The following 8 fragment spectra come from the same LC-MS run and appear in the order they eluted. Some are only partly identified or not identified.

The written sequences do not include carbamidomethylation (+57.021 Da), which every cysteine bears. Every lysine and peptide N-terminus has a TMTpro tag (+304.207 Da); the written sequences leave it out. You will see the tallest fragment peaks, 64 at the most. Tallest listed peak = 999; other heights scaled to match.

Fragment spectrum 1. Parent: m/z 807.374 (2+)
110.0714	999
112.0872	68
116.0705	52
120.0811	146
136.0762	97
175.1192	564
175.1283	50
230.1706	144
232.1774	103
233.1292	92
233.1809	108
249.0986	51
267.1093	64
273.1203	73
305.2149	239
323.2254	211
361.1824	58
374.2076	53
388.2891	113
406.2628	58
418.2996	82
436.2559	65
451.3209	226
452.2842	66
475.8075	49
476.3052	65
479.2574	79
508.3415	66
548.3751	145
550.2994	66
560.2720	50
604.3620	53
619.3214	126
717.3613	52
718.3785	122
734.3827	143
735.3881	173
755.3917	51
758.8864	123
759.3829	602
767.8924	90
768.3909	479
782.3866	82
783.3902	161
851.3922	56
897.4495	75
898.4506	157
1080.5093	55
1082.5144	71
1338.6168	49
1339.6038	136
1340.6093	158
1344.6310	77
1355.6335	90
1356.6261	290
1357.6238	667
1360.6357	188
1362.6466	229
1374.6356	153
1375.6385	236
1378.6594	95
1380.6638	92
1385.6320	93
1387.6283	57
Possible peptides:
  MNS(+79.97)YPYLADR (confident)
Modified residues: phosphorylation on S3; Chemical formula: C62[13C]7H106N15[15N]2O23PS; Explained intensity: 18%; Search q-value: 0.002; Taxon: Homo sapiens; Observed mass: 1612.733 Da
Identified fragments:
110.0714	999	unassigned
112.0872	68	immonium R-NH3
116.0705	52	unassigned
120.0811	146	unassigned
136.0762	97	immonium Y
175.1192	564	y(1)
175.1283	50	unassigned
230.1706	144	unassigned
232.1774	103	unassigned
233.1292	92	unassigned
233.1809	108	unassigned
249.0986	51	unassigned
267.1093	64	unassigned
273.1203	73	y(2)-NH3
305.2149	239	whole tag
323.2254	211	unassigned
361.1824	58	y(3)
374.2076	53	unassigned
388.2891	113	unassigned
406.2628	58	unassigned
418.2996	82	unassigned
436.2559	65	b(1)
451.3209	226	unassigned
452.2842	66	unassigned
475.8075	49	unassigned
476.3052	65	unassigned
479.2574	79	unassigned
508.3415	66	unassigned
548.3751	145	unassigned
550.2994	66	b(2)
560.2720	50	unassigned
604.3620	53	unassigned
619.3214	126	b(3)-H3PO4
717.3613	52	y(6)-NH3
718.3785	122	unassigned
734.3827	143	y(6)
735.3881	173	unassigned
755.3917	51	unassigned
758.8864	123	unassigned
759.3829	602	unassigned
767.8924	90	unassigned
768.3909	479	unassigned
782.3866	82	b(4)-H3PO4
783.3902	161	unassigned
851.3922	56	unassigned
897.4495	75	y(7)
898.4506	157	unassigned
1080.5093	55	y(9)-H3PO4
1082.5144	71	unassigned
1338.6168	49	unassigned
1339.6038	136	unassigned
1340.6093	158	unassigned
1344.6310	77	unassigned
1355.6335	90	unassigned
1356.6261	290	unassigned
1357.6238	667	unassigned
1360.6357	188	unassigned
1362.6466	229	unassigned
1374.6356	153	unassigned
1375.6385	236	unassigned
1378.6594	95	unassigned
1380.6638	92	unassigned
1385.6320	93	unassigned
1387.6283	57	unassigned

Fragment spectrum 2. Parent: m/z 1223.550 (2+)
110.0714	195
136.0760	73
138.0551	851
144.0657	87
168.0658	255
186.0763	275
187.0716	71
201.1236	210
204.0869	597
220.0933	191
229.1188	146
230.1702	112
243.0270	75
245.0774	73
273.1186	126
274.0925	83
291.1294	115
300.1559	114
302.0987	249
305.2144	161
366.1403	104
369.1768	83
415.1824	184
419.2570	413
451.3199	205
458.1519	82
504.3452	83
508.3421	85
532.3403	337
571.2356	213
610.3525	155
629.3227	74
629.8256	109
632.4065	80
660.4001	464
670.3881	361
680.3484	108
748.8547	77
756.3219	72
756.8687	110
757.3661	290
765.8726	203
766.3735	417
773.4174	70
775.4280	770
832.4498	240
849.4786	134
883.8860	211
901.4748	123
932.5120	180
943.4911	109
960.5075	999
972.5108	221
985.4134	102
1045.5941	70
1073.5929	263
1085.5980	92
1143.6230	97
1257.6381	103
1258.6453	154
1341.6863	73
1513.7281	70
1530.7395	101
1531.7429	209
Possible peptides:
  NLQDGQIS(+79.97)DTGDLGEDIASN (probable)
  NLQDGQISDT(+79.97)GDLGEDIASN (unlikely)
The peaks do not settle the modification site.
Modified residues: phosphorylation on S8; Chemical formula: C90[13C]7H158N25[15N]2O44P; Explained intensity: 42%; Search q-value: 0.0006; Taxon: Homo sapiens; Observed mass: 2445.085 Da
Identified fragments for the leading candidate:
110.0714	195	unassigned
136.0760	73	unassigned
138.0551	851	unassigned
144.0657	87	unassigned
168.0658	255	unassigned
186.0763	275	unassigned
187.0716	71	unassigned
201.1236	210	unassigned
204.0869	597	unassigned
220.0933	191	y(2)
229.1188	146	unassigned
230.1702	112	unassigned
243.0270	75	unassigned
245.0774	73	unassigned
273.1186	126	y(3)-H2O
274.0925	83	unassigned
291.1294	115	y(3)
300.1559	114	int(LGE)
302.0987	249	int(GED)
305.2144	161	whole tag
366.1403	104	unassigned
369.1768	83	unassigned
415.1824	184	int(DLGE)
419.2570	413	b(1)
451.3199	205	unassigned
458.1519	82	unassigned
504.3452	83	a(2)
508.3421	85	unassigned
532.3403	337	b(2)
571.2356	213	unassigned
610.3525	155	unassigned
629.3227	74	unassigned
629.8256	109	unassigned
632.4065	80	a(3)
660.4001	464	b(3)
670.3881	361	unassigned
680.3484	108	unassigned
748.8547	77	unassigned
756.3219	72	unassigned
756.8687	110	unassigned
757.3661	290	unassigned
765.8726	203	unassigned
766.3735	417	unassigned
773.4174	70	unassigned
775.4280	770	b(4)
832.4498	240	b(5)
849.4786	134	unassigned
883.8860	211	unassigned
901.4748	123	unassigned
932.5120	180	a(6)
943.4911	109	unassigned
960.5075	999	b(6)
972.5108	221	unassigned
985.4134	102	unassigned
1045.5941	70	a(7)
1073.5929	263	b(7)
1085.5980	92	unassigned
1143.6230	97	unassigned
1257.6381	103	b(9)-H3PO4
1258.6453	154	b(9)-H3PO4+i
1341.6863	73	unassigned
1513.7281	70	unassigned
1530.7395	101	b(12)-H3PO4
1531.7429	209	unassigned

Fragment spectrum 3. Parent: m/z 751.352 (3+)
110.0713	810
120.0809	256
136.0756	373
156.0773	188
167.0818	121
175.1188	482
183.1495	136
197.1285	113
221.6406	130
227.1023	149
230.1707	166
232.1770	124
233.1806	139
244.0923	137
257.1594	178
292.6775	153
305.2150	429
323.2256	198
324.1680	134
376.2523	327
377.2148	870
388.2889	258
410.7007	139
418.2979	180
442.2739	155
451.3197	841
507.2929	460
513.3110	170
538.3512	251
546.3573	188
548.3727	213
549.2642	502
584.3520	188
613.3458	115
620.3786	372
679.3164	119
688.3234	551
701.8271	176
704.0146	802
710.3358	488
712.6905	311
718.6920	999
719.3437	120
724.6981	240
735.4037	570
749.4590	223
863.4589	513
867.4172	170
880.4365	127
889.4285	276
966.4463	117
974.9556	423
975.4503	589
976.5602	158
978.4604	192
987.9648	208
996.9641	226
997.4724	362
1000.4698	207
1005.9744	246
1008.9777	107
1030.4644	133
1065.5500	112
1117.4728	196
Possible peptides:
  AMLDQLMGTS(+79.97)RDGDTTR (possible)
  AMLDQLMGT(+79.97)SRDGDTTR (possible)
The peaks do not settle the modification site.
Taxon: Homo sapiens; Observed mass: 2251.034 Da
Identified fragments for the leading candidate:
110.0713	810	unassigned
120.0809	256	unassigned
136.0756	373	unassigned
156.0773	188	unassigned
167.0818	121	unassigned
175.1188	482	y(1)
183.1495	136	unassigned
197.1285	113	unassigned
221.6406	130	unassigned
227.1023	149	unassigned
230.1707	166	unassigned
232.1770	124	unassigned
233.1806	139	unassigned
244.0923	137	unassigned
257.1594	178	unassigned
292.6775	153	unassigned
305.2150	429	whole tag
323.2256	198	unassigned
324.1680	134	unassigned
376.2523	327	b(1)
377.2148	870	y(3)
388.2889	258	unassigned
410.7007	139	y(7)(2+)
418.2979	180	unassigned
442.2739	155	unassigned
451.3197	841	unassigned
507.2929	460	b(2)
513.3110	170	unassigned
538.3512	251	unassigned
546.3573	188	unassigned
548.3727	213	unassigned
549.2642	502	y(5)
584.3520	188	unassigned
613.3458	115	unassigned
620.3786	372	b(3)
679.3164	119	unassigned
688.3234	551	unassigned
701.8271	176	unassigned
704.0146	802	unassigned
710.3358	488	y(13)-H3PO4(2+)
712.6905	311	unassigned
718.6920	999	p-H3PO4(3+)
719.3437	120	unassigned
724.6981	240	unassigned
735.4037	570	b(4)
749.4590	223	unassigned
863.4589	513	b(5)
867.4172	170	unassigned
880.4365	127	unassigned
889.4285	276	unassigned
966.4463	117	unassigned
974.9556	423	unassigned
975.4503	589	unassigned
976.5602	158	unassigned
978.4604	192	unassigned
987.9648	208	unassigned
996.9641	226	unassigned
997.4724	362	unassigned
1000.4698	207	unassigned
1005.9744	246	unassigned
1008.9777	107	unassigned
1030.4644	133	b(16)-H2O(2+)
1065.5500	112	unassigned
1117.4728	196	unassigned

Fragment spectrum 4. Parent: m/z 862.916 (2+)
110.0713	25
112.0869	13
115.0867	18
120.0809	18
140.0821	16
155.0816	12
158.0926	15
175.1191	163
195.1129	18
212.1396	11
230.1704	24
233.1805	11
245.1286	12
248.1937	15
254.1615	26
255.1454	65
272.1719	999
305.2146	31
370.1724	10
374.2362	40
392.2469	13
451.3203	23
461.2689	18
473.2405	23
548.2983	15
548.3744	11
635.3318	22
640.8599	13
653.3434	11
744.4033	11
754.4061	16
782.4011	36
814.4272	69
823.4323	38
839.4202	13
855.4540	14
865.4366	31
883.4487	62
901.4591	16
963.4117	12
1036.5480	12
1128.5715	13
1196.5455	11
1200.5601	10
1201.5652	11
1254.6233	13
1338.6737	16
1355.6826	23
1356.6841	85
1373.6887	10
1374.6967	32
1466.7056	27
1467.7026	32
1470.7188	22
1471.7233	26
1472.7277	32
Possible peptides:
  SSSSFT(+79.97)PFIDPR (possible)
  SS(+79.97)SSFTPFIDPR (unlikely)
  SSS(+79.97)SFTPFIDPR (unlikely)
  SSSS(+79.97)FTPFIDPR (unlikely)
The peaks do not settle the modification site.
Taxon: Homo sapiens; Observed mass: 1723.817 Da
Identified fragments for the leading candidate:
110.0713	25	unassigned
112.0869	13	immonium R-NH3
115.0867	18	unassigned
120.0809	18	immonium F
140.0821	16	unassigned
155.0816	12	unassigned
158.0926	15	y(1)-NH3
175.1191	163	y(1)
195.1129	18	unassigned
212.1396	11	unassigned
230.1704	24	unassigned
233.1805	11	unassigned
245.1286	12	int(PF)
248.1937	15	unassigned
254.1615	26	y(2)-H2O
255.1454	65	y(2)-NH3
272.1719	999	y(2)
305.2146	31	whole tag
370.1724	10	y(3)-NH3
374.2362	40	unassigned
392.2469	13	b(1)
451.3203	23	unassigned
461.2689	18	b(2)-H2O
473.2405	23	int(PFID)
548.2983	15	b(3)-H2O
548.3744	11	unassigned
635.3318	22	b(4)-H2O
640.8599	13	unassigned
653.3434	11	b(4)
744.4033	11	y(6)
754.4061	16	unassigned
782.4011	36	b(5)-H2O
814.4272	69	unassigned
823.4323	38	unassigned
839.4202	13	unassigned
855.4540	14	unassigned
865.4366	31	unassigned
883.4487	62	b(6)-H3PO4
901.4591	16	unassigned
963.4117	12	b(6)-H2O
1036.5480	12	unassigned
1128.5715	13	unassigned
1196.5455	11	unassigned
1200.5601	10	unassigned
1201.5652	11	unassigned
1254.6233	13	unassigned
1338.6737	16	unassigned
1355.6826	23	b(10)-H3PO4
1356.6841	85	unassigned
1373.6887	10	unassigned
1374.6967	32	unassigned
1466.7056	27	unassigned
1467.7026	32	unassigned
1470.7188	22	unassigned
1471.7233	26	unassigned
1472.7277	32	unassigned

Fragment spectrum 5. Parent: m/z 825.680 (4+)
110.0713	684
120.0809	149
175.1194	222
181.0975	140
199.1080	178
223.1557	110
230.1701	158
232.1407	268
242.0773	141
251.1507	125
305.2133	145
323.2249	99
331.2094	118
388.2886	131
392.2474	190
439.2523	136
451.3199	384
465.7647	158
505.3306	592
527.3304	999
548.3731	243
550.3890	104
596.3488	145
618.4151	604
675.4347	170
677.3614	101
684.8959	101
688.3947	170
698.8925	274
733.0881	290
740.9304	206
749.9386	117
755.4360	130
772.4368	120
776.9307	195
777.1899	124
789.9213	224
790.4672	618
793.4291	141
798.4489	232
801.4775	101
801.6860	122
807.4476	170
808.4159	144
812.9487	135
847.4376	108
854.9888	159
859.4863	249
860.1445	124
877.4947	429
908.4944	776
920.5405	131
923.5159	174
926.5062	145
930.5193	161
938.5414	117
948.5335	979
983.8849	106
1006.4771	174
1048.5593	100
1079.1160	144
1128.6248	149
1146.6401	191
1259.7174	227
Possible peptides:
  SLLGDSAPTLHLNKGT(+79.97)PSQS(+79.97)PVVGR (confident)
Modified residues: phosphorylation on T16 and phosphorylation on S20; Chemical formula: C125[13C]14H235N35[15N]4O48P2; Explained intensity: 65%; Taxon: Homo sapiens; Observed mass: 3298.691 Da
Identified fragments:
110.0713	684	immonium H
120.0809	149	unassigned
175.1194	222	y(1)
181.0975	140	int(PT-H2O)
199.1080	178	int(PT)
223.1557	110	int(LH-CO)
230.1701	158	unassigned
232.1407	268	y(2)
242.0773	141	unassigned
251.1507	125	int(LH)
305.2133	145	whole tag
323.2249	99	unassigned
331.2094	118	y(3)
388.2886	131	unassigned
392.2474	190	b(1)
439.2523	136	unassigned
451.3199	384	unassigned
465.7647	158	unassigned
505.3306	592	b(2)
527.3304	999	y(5)
548.3731	243	unassigned
550.3890	104	unassigned
596.3488	145	y(6)-H3PO4
618.4151	604	b(3)
675.4347	170	b(4)
677.3614	101	unassigned
684.8959	101	unassigned
688.3947	170	unassigned
698.8925	274	b(11)(2+)
733.0881	290	unassigned
740.9304	206	unassigned
749.9386	117	unassigned
755.4360	130	b(12)(2+)
772.4368	120	unassigned
776.9307	195	unassigned
777.1899	124	unassigned
789.9213	224	y(12)-H3PO4(2+)
790.4672	618	b(5)
793.4291	141	unassigned
798.4489	232	unassigned
801.4775	101	unassigned
801.6860	122	unassigned
807.4476	170	unassigned
808.4159	144	y(19)(3+)
812.9487	135	unassigned
847.4376	108	unassigned
854.9888	159	unassigned
859.4863	249	b(6)-H2O
860.1445	124	unassigned
877.4947	429	b(6)
908.4944	776	y(9)-H3PO4
920.5405	131	a(7)
923.5159	174	unassigned
926.5062	145	unassigned
930.5193	161	b(7)-H2O
938.5414	117	unassigned
948.5335	979	b(7)
983.8849	106	unassigned
1006.4771	174	y(9)
1048.5593	100	unassigned
1079.1160	144	unassigned
1128.6248	149	b(9)-H2O
1146.6401	191	b(9)
1259.7174	227	b(10)

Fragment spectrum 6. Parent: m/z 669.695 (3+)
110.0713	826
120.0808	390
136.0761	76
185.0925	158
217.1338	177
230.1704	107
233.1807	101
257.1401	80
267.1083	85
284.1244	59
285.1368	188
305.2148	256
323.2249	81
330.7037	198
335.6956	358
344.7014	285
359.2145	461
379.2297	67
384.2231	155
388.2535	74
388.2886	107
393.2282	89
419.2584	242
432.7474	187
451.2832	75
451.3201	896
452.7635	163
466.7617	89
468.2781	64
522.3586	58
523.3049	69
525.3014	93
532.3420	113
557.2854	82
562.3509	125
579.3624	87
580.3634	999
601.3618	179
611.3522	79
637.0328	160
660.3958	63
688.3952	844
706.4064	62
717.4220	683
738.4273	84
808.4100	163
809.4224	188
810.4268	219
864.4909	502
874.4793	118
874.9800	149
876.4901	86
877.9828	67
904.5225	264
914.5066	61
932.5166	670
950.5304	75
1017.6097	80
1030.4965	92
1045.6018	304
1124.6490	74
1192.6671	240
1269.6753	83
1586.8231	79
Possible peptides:
  NLS(+79.97)SPFIFHEK (possible)
  NLSS(+79.97)PFIFHEK (possible)
The peaks do not settle the modification site.
Taxon: Homo sapiens; Observed mass: 2006.063 Da
Identified fragments for the leading candidate:
110.0713	826	immonium H
120.0808	390	immonium F
136.0761	76	unassigned
185.0925	158	int(SP)
217.1338	177	unassigned
230.1704	107	unassigned
233.1807	101	unassigned
257.1401	80	int(FH-CO)
267.1083	85	int(HE)
284.1244	59	unassigned
285.1368	188	int(FH)
305.2148	256	whole tag
323.2249	81	unassigned
330.7037	198	unassigned
335.6956	358	unassigned
344.7014	285	unassigned
359.2145	461	y(3)(2+)
379.2297	67	unassigned
384.2231	155	unassigned
388.2535	74	unassigned
388.2886	107	unassigned
393.2282	89	unassigned
419.2584	242	b(1)
432.7474	187	y(4)(2+)
451.2832	75	unassigned
451.3201	896	y(1)
452.7635	163	unassigned
466.7617	89	unassigned
468.2781	64	unassigned
522.3586	58	unassigned
523.3049	69	unassigned
525.3014	93	unassigned
532.3420	113	b(2)
557.2854	82	unassigned
562.3509	125	y(2)-H2O
579.3624	87	unassigned
580.3634	999	y(2)
601.3618	179	b(3)-H3PO4
611.3522	79	y(7)(2+)
637.0328	160	p-H3PO4(3+)
660.3958	63	unassigned
688.3952	844	b(4)-H3PO4
706.4064	62	unassigned
717.4220	683	y(3)
738.4273	84	unassigned
808.4100	163	unassigned
809.4224	188	unassigned
810.4268	219	unassigned
864.4909	502	y(4)
874.4793	118	unassigned
874.9800	149	unassigned
876.4901	86	unassigned
877.9828	67	unassigned
904.5225	264	unassigned
914.5066	61	unassigned
932.5166	670	b(6)-H3PO4
950.5304	75	unassigned
1017.6097	80	unassigned
1030.4965	92	b(6)
1045.6018	304	b(7)-H3PO4
1124.6490	74	y(6)
1192.6671	240	b(8)-H3PO4
1269.6753	83	unassigned
1586.8231	79	unassigned

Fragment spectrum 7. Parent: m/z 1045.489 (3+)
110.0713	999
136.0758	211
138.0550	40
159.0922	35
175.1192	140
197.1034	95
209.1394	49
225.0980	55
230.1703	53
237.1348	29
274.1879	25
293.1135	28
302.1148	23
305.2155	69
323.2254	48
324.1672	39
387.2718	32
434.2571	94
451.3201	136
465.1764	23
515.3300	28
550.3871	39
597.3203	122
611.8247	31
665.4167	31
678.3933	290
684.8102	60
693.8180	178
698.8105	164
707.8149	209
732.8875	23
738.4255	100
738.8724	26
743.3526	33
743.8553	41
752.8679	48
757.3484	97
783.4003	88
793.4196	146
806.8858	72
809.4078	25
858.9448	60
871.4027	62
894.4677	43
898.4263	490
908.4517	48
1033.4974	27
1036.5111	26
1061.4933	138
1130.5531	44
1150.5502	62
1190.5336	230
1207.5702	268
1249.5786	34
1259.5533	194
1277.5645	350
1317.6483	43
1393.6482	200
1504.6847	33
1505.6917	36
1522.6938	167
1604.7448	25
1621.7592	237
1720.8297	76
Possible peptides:
  EYWDYESHVVEWGNQDDYQLVR (confident)
Modified residues: only the fixed ones; Chemical formula: C136[13C]7H197N33[15N]2O45; Explained intensity: 84%; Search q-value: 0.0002; Observed mass: 3133.445 Da
Identified fragments:
110.0713	999	immonium H
136.0758	211	immonium Y
138.0550	40	unassigned
159.0922	35	immonium W
175.1192	140	y(1)
197.1034	95	int(SH-CO)
209.1394	49	int(HV-CO)
225.0980	55	int(SH)
230.1703	53	unassigned
237.1348	29	int(HV)
274.1879	25	y(2)
293.1135	28	int(YE)
302.1148	23	int(WD)
305.2155	69	whole tag
323.2254	48	unassigned
324.1672	39	int(SHV)
387.2718	32	y(3)
434.2571	94	b(1)
451.3201	136	unassigned
465.1764	23	int(YWD)
515.3300	28	y(4)
550.3871	39	unassigned
597.3203	122	b(2)
611.8247	31	unassigned
665.4167	31	unassigned
678.3933	290	y(5)
684.8102	60	unassigned
693.8180	178	unassigned
698.8105	164	b(8)-H2O(2+)
707.8149	209	b(8)(2+)
732.8875	23	unassigned
738.4255	100	unassigned
738.8724	26	unassigned
743.3526	33	unassigned
743.8553	41	unassigned
752.8679	48	unassigned
757.3484	97	b(9)(2+)
783.4003	88	b(3)
793.4196	146	y(6)
806.8858	72	b(10)(2+)
809.4078	25	unassigned
858.9448	60	unassigned
871.4027	62	b(11)(2+)
894.4677	43	unassigned
898.4263	490	b(4)
908.4517	48	y(7)
1033.4974	27	a(5)
1036.5111	26	y(8)
1061.4933	138	b(5)
1130.5531	44	unassigned
1150.5502	62	y(9)
1190.5336	230	b(6)
1207.5702	268	y(10)
1249.5786	34	unassigned
1259.5533	194	b(7)-H2O
1277.5645	350	b(7)
1317.6483	43	unassigned
1393.6482	200	y(11)
1504.6847	33	y(12)-H2O
1505.6917	36	y(12)-H2O+i
1522.6938	167	y(12)
1604.7448	25	y(13)-NH3
1621.7592	237	y(13)
1720.8297	76	y(14)

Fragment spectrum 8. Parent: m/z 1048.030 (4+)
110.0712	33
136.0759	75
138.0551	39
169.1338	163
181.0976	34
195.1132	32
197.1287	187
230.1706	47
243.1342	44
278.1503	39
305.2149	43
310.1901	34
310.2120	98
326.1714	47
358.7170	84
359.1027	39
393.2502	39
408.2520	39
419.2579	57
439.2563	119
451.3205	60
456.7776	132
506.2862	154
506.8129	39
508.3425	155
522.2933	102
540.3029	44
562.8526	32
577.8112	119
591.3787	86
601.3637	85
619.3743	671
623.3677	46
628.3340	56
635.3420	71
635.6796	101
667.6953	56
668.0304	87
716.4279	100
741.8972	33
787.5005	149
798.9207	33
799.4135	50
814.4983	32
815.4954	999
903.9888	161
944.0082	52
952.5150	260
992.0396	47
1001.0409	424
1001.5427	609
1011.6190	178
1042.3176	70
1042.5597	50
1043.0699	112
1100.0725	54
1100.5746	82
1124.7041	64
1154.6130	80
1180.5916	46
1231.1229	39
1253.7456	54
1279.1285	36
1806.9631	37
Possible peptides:
  NSLPVPVLETYNTCDT(+79.97)PPPLNNLTPYRDDGK (probable)
  NSLPVPVLETY(+79.97)NTCDTPPPLNNLTPYRDDGK (unlikely)
The peaks do not settle the modification site.
Modified residues: phosphorylation on T16; Chemical formula: C169[13C]14H289N42[15N]4O61PS; Explained intensity: 86%; Taxon: Homo sapiens; Observed mass: 4188.091 Da
Identified fragments for the leading candidate:
110.0712	33	unassigned
136.0759	75	immonium Y
138.0551	39	unassigned
169.1338	163	int(PV-CO)
181.0976	34	unassigned
195.1132	32	int(PP)
197.1287	187	int(PV)
230.1706	47	unassigned
243.1342	44	int(LE)
278.1503	39	unassigned
305.2149	43	whole tag
310.1901	34	unassigned
310.2120	98	int(LPV)
326.1714	47	unassigned
358.7170	84	unassigned
359.1027	39	unassigned
393.2502	39	int(PVPV)
408.2520	39	unassigned
419.2579	57	b(1)
439.2563	119	int(PVLE)
451.3205	60	y(1)
456.7776	132	unassigned
506.2862	154	b(2)
506.8129	39	unassigned
508.3425	155	y(2)
522.2933	102	unassigned
540.3029	44	int(PVLET)
562.8526	32	unassigned
577.8112	119	y(7)(2+)
591.3787	86	a(3)
601.3637	85	b(3)-H2O
619.3743	671	b(3)
623.3677	46	y(3)
628.3340	56	y(8)(2+)
635.3420	71	y(14)(3+)
635.6796	101	y(14)(3+)+i
667.6953	56	y(15)(3+)
668.0304	87	y(15)(3+)+i
716.4279	100	b(4)
741.8972	33	y(10)(2+)
787.5005	149	a(5)
798.9207	33	y(11)(2+)
799.4135	50	unassigned
814.4983	32	unassigned
815.4954	999	b(5)
903.9888	161	y(13)(2+)
944.0082	52	y(14)-NH3(2+)
952.5150	260	y(14)(2+)
992.0396	47	y(15)-H2O(2+)
1001.0409	424	y(15)(2+)
1001.5427	609	y(15)(2+)+i
1011.6190	178	b(7)
1042.3176	70	unassigned
1042.5597	50	y(16)-H3PO4(2+)
1043.0699	112	y(16)-H3PO4(2+)+i
1100.0725	54	y(17)-H3PO4(2+)
1100.5746	82	y(17)-H3PO4(2+)+i
1124.7041	64	b(8)
1154.6130	80	y(7)
1180.5916	46	unassigned
1231.1229	39	unassigned
1253.7456	54	b(9)
1279.1285	36	unassigned
1806.9631	37	y(13)

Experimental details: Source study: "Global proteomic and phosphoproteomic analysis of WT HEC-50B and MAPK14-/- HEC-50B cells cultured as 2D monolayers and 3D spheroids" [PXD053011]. Sample organism: Homo sapiens. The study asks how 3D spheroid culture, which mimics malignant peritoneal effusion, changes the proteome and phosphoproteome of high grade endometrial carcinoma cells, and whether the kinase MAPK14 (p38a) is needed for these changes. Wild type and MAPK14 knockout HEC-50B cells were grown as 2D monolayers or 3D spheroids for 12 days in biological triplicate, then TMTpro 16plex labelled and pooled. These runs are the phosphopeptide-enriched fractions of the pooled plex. Sample details: strain: HEC-50B; material: cells; time: 12 days culture; extract: phosphopeptides (Fe-NTA enrichment); mixed conditions: wild type and MAPK14 knockout, 2D monolayer and 3D spheroid; fraction: 3. For digestion, trypsin was used. Peptides were fragmented with HCD and the spectra were recorded on Orbitrap Exploris 480.